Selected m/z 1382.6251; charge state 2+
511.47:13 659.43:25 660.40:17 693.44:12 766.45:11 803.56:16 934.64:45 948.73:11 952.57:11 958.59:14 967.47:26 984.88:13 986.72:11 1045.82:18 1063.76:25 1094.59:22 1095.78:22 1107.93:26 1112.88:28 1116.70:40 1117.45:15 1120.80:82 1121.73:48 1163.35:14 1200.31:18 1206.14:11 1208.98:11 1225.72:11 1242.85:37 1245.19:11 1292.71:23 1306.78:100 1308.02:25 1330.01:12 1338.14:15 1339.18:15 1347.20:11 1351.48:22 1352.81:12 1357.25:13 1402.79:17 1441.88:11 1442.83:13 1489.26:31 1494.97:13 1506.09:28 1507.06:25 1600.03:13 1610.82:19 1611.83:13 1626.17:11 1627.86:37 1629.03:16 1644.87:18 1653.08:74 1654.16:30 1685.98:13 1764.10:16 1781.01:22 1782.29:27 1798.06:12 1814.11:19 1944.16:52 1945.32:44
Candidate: QFGAEC(cam)KYQFQAWGEC(cam)DLNTALK
Certainty: firm, 99%
Elemental formula: C122H178N32O38S2; Precursor mass error: -2.3 ppm; Matched intensity: 64%; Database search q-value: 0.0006; From protein: Pleiotrophin (PTN, P32760); Position in protein: 92-114; Species: Gallus gallus; Measured neutral mass: 2763.236 Da; Order not fixed by the main ion series: Q1-E5, Q11-A12, C16-D17, L18-K23
Identified fragments:
y6 659.43
b6 693.44
b7-18 803.56
y8 934.64
b8-17 967.47
b8 984.88
y9-18 1045.82
y9 1063.76
b9-18 1094.59
b9-17 1095.78
b9 1112.88
y18^2 1116.70
y10 1120.80
y10 M+1 1121.73
b10-17 1242.85
y11 1306.78
b12-17 1441.88
y13 1506.09
y13 M+1 1507.06
b13-17 1627.86
b13-17 M+1 1629.03
b13 1644.87
y14 1653.08
y14 M+1 1654.16
y15-17 1764.10
y15 1781.01
b15-17 1814.11
y16 1944.16
y16 M+1 1945.32

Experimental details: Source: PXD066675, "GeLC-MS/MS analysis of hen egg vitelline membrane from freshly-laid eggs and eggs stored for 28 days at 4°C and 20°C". Sample species: Gallus gallus. Experimental condition: strain: Lohmann Tradition laying hens; material: egg vitelline membrane; time: 0 days (freshly laid); treatment: none (freshly laid). Proteins were digested with trypsin. Instrument: LTQ Orbitrap Velos. Expect fragment mass errors of up to 0.5 m/z.